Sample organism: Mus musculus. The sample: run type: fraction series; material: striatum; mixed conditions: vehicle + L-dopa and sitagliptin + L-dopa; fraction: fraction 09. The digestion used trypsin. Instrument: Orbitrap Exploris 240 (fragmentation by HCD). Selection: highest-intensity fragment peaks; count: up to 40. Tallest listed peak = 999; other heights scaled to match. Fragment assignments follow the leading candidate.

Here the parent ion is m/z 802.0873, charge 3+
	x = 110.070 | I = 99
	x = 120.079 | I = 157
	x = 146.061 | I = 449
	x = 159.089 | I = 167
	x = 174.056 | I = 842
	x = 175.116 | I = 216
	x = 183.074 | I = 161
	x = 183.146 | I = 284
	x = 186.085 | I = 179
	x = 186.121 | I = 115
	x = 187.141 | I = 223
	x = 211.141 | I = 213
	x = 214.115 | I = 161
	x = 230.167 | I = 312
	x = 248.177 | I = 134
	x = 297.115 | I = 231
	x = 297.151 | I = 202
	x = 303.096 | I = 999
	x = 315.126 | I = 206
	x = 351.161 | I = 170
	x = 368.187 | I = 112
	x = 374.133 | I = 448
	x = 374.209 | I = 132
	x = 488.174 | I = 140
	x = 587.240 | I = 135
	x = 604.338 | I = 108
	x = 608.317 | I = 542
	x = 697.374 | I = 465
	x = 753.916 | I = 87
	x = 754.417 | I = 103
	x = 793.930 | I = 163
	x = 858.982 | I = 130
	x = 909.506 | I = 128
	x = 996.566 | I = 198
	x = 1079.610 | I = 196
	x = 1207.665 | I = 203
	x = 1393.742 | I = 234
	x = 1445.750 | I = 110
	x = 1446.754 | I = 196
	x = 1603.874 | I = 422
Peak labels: 175.116 (y_1) | 374.209 (y_4) | 608.317 (y_6) | 1079.610 (y_8) | 1207.665 (y_9) | 604.338 (y_9++) | 1393.742 (y_10) | 697.374 (y_10++) | 753.916 (y_11++) | 1603.874 (y_12) | 858.982 (y_13++) | 909.506 (y_14++) | 174.056 (b_1) | 303.096 (b_2) | 374.133 (b_3) | 488.174 (b_4) | 587.240 (b_5) | 793.930 (y_12-NH3++) | 146.061 (a_1) | 183.146 (internal-IP-CO) | 186.085 (internal-AN) | 186.121 (internal-NV-CO) | 211.141 (internal-IP) | 214.115 (internal-NV) | 297.115 (internal-EAN-H2O) | 315.126 (internal-EAN) | 996.566 (internal-PIWQNK[TMT6plex]) | 110.070 (immonium H) | 159.089 (immonium W) | 230.167 (intact tag) | 754.417 (y_11++ isotope)
Hits:
1. [Acetyl]-MEANVTIPIWQNK[TMT6plex]PHGAAR | almost certain
Formula: C104[13C]4H171N30[15N]O29S; Calculated monoisotopic mass: 2403.2684 Da; Mass error: -11.8 ppm; Matched intensity: 85%; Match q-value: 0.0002; Organism: Mus musculus; Order taken from the database: N12-K13, P14-H15, G16-A18